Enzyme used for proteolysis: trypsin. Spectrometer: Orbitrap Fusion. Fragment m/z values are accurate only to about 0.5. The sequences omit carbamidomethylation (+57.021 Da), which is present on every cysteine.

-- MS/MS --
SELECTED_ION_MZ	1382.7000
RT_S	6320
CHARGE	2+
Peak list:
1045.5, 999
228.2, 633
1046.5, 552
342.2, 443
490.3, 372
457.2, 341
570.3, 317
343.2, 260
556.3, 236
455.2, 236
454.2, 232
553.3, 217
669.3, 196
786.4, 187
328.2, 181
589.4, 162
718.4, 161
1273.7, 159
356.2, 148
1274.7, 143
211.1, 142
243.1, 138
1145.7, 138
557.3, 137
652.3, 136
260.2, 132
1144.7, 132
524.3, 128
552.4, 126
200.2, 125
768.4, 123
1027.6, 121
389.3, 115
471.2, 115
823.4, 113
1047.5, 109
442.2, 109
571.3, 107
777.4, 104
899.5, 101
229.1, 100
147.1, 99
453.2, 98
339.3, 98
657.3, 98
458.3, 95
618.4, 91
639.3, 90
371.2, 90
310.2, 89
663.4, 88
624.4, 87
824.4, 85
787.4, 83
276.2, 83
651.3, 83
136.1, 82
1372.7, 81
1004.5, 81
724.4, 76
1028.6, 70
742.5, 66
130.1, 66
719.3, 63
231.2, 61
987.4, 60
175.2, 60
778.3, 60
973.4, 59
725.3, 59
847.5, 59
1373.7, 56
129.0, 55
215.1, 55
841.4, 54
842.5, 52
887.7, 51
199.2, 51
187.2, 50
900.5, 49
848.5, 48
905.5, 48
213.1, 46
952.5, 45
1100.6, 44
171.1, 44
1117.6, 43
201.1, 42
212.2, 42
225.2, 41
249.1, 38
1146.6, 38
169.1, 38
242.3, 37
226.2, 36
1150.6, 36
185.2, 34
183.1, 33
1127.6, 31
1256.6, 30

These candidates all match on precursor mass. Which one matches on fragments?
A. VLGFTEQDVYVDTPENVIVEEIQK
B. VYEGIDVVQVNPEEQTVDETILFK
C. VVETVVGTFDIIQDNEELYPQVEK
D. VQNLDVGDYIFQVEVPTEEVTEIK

Candidate D.

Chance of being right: 0.99
Fragment matches: 1045.5 y(9), 228.2 b(2), 1046.5 y(9)+i, 342.2 b(3), 490.3 y(4), 570.3 b(5), 455.2 b(4), 553.3 b(5)-17, 669.3 b(6), 589.4 y(5), 718.4 y(6), 1273.7 y(11), 1274.7 y(11)+i, 211.1 b(2)-17, 652.3 b(6)-17, 260.2 y(2), 1144.7 y(10), 552.4 b(5)-18, 200.2 a(2), 1027.6 y(9)-18, 389.3 y(3), 823.4 b(8)-18, 571.3 b(5)+i, 147.1 y(1), 651.3 b(6)-18, 136.1 Imm-Y, 1372.7 y(12), 1004.5 b(9), 130.1 y(1)-17, 719.3 y(6)+i, 987.4 b(9)-17, 847.5 y(7), 129.0 y(1)-18, 841.4 b(8), 1100.6 b(10)-17, 1117.6 b(10), 1127.6 y(10)-17, 1256.6 y(11)-17